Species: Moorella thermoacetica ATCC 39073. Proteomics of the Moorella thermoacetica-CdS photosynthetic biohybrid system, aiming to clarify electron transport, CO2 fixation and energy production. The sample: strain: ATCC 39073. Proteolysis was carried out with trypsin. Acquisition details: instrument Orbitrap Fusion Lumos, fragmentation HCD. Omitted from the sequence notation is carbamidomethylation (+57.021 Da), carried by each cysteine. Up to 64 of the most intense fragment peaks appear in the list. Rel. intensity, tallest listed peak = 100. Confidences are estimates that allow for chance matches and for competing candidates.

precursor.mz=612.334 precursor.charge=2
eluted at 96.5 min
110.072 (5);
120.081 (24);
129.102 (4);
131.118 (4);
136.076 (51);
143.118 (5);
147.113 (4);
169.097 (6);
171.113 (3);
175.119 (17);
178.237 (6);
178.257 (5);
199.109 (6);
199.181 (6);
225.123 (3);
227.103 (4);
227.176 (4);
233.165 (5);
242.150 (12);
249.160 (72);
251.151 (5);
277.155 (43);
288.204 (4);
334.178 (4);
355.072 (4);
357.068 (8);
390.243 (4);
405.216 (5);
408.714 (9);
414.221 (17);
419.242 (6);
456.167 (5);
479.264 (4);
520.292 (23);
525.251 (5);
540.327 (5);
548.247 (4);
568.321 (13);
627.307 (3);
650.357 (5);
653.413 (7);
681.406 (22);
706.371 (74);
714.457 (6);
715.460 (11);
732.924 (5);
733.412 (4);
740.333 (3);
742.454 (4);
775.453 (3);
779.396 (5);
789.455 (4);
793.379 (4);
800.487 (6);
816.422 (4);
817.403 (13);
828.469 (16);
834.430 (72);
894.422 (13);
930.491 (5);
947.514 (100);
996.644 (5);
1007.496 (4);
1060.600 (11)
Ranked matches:
* YLLQWTMIR, probability 0.99
Chemical formula: C58H90N14O13S | Monoisotopic mass: 1222.6533 Da | Matched intensity: 64% | Neutral mass: 1222.653 Da | Cleavage: one end was not made by the enzyme | Order taken from the database: none
Explained peaks:
175.119: y1 +R
288.204: y2 +I
419.242: y3 +M
520.292: y4 +T
706.371: y5 +W
834.430: y6 +Q
947.514: y7 +L
1060.600: y8 +L
277.155: b2 +YL
390.243: b3 +L
816.422: y6-H2O
817.403: y6-NH3
408.714: y6-H2O(2+)
930.491: y7-NH3
249.160: a2
199.181: int(LL-CO)
227.176: int(LL)
242.150: int(LQ)
136.076: imm Y